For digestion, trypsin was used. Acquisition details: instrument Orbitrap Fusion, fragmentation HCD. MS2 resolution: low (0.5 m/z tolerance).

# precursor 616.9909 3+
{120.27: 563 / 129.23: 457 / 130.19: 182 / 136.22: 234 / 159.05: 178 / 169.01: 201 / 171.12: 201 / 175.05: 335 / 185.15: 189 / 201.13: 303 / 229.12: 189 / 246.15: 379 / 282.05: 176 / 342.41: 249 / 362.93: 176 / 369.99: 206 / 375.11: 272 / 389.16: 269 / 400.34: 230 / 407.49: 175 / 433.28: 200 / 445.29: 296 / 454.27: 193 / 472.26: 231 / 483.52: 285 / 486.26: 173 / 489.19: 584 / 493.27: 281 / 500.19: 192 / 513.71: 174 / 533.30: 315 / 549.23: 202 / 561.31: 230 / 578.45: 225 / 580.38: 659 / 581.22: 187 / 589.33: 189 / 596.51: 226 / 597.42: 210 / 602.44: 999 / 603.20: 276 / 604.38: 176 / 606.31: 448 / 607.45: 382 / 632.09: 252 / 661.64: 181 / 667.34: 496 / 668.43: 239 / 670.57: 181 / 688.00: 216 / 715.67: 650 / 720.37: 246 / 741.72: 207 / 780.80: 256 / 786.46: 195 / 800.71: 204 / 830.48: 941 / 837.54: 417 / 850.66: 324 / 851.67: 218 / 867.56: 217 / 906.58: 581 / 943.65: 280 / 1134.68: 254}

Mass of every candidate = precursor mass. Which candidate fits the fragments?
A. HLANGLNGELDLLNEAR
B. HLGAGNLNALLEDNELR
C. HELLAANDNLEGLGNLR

Candidate A.

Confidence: 0.99
Annotation: 175.05: y(1); 229.12: y(2)-17; 246.15: y(2); 375.11: y(3); 389.16: b(8)^2+; 472.26: y(8)^2+ or y(4)-17; 489.19: y(4); 493.27: b(5); 589.33: b(6)-17; 602.44: y(5); 606.31: b(6); 715.67: y(6); 720.37: b(7); 830.48: y(7); 906.58: b(9); 943.65: y(8); 1134.68: b(11)